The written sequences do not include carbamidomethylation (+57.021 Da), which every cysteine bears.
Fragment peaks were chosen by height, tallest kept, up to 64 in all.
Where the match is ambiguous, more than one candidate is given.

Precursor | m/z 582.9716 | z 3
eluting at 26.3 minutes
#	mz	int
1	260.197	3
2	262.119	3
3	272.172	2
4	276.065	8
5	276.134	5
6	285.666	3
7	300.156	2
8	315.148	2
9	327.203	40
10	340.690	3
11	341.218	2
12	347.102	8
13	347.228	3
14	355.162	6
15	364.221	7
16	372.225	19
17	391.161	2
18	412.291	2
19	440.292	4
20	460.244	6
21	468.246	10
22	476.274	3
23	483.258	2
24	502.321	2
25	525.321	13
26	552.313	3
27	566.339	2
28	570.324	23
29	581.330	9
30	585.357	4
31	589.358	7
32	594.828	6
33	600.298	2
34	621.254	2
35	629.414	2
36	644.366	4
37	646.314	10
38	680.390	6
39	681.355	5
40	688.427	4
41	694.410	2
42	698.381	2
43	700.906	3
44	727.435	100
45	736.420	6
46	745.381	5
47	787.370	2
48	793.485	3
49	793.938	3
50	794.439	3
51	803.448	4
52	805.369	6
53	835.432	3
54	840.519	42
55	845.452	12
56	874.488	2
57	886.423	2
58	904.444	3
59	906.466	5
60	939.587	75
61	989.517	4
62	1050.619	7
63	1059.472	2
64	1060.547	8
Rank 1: CDALVKADADVLESIK
Estimated confidence: 45%
Other contenders: CDALVKADADVIESIK [45%]
I/L variants: identical fragment masses.
Ions assigned (top candidate): b2 at 276.065, b3 at 347.102, y10 at 1060.547, y5 at 589.358, y14^2 at 736.420, y11^2 at 594.828, y7 at 803.448, y12^2 at 644.366, y9 at 989.517, y6 at 688.427, y4 at 476.274, y13^2 at 700.906, y15^2 13C at 794.439, y3 at 347.228, y2 at 260.197, y15^2 at 793.938, b10 at 1059.472, y8 at 874.488
Probably co-isolated: AITEFNEVFQPTPGAK (3+), giving y4 at 372.225, y6 at 570.324, y7 at 698.381, b7 at 805.369, y8 at 845.452, b8 at 904.444

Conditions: Derived from Myxococcus xanthus. Sample details: material: cells; treatment: biotin 100 µM and cephalexin 35 µg/ml; time: 4 h; medium: 1% CTT liquid medium; extract: streptavidin enrichment of biotinylated proteins, on-bead tryptic digest. Enzymatic digestion was performed using trypsin. Instrument used: Orbitrap Exploris 480. Fragmentation used: HCD.